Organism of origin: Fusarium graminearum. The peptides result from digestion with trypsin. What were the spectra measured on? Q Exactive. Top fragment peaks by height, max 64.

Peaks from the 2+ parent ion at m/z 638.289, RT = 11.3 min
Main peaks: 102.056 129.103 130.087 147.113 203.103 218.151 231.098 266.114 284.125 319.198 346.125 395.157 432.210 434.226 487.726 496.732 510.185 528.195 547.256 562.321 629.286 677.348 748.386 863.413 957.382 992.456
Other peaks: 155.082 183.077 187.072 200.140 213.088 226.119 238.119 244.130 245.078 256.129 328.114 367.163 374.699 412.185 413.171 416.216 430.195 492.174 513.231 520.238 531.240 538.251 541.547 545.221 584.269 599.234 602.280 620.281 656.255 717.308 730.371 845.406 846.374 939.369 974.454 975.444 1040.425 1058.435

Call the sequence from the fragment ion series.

The precursor appears at m/z 638.289 with charge 2+; its neutral mass is 1274.563 Da.

y-ion ladder, read starting at the C-terminus, from H2O plus a proton (19.018):
y1 147.113: +128.095 = K
y2 218.151: +71.038 = A
y3 319.198: +101.047 = T
y4 434.226: +115.028 = D
y5 562.321: +128.095 = K
y6 677.348: +115.027 = D
y7 748.386: +71.038 = A
y8 863.413: +115.027 = D
y9 992.456: +129.043 = E
Step from the last y ion to MH+: 283.11 = a gap that could be P + W

Here is the b series, read from the N-terminus and starting from a proton (1.007):
b(n) 183.077: +182.070 = an unresolved gap
b(n) 284.125: +101.048 = T
b(n) 413.171: +129.046 = E
b(n) 528.195: +115.024 = D
b(n) 599.234: +71.039 = A
b(n) 957.382: +358.148 = an unresolved gap
b(n) 1058.435: +101.053 = T
Final b -> MH+ less water: 199.13 = a gap that could be A + K

What the steps support is [182.070]TEDADKDTAK; they leave the rest open.

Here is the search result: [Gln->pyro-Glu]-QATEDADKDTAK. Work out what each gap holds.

[Gln->pyro-Glu]-QA weighs 182.069, for the gap of 182.070.
Its calculated mass is 1274.563 Da, and the precursor gives 1274.563.

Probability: 99%
Explained peaks: 147.113: y1; 863.413: y8; 129.103: y1-18; 319.198: y3; 748.386: y7; 130.087: y1-17; 284.125: b3; 102.056: imm E; 677.348: y6; 562.321: y5; 629.286: precursor-18^2; 957.382: b9; 346.125: internal TED; 231.098: internal TE; 434.226: y4; 395.157: b4-18; 218.151: y2; 547.256: y10^2; 432.210: y8^2; 992.456: y9; 510.185: b5-18; 528.195: b5; 203.103: internal TE-28; 487.726: y9-18^2; 496.732: y9^2; 266.114: b3-18; 183.077: b2; 213.088: internal TE-18; 974.454: y9-18; 845.406: y8-18; 256.129: a3; 939.369: b9-18; 328.114: internal TED-18; 413.171: b4; 244.130: internal DK; 416.216: y4-18; 245.078: internal ED; 155.082: a2; 374.699: y7^2; 430.195: internal DADK; 1058.435: b10; 187.072: internal DA; 1040.425: b10-18; 200.140: y2-18; 538.251: y10-18^2; 730.371: y7-18; 599.234: b6